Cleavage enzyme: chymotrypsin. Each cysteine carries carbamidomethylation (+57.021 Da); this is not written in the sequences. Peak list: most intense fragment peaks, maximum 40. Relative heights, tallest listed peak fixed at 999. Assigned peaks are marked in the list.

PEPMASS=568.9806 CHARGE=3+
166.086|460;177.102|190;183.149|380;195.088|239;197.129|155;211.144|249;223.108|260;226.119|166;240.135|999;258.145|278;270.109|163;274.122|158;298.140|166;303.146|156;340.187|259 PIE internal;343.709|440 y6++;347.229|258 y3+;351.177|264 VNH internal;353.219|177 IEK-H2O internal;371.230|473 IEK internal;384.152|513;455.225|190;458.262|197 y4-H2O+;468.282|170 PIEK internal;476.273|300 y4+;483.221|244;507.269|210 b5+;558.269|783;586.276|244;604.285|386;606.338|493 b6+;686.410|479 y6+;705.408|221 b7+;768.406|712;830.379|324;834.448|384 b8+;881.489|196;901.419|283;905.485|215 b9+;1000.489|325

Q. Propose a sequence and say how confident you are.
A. GVVNHVVEANPIEKSL (99%)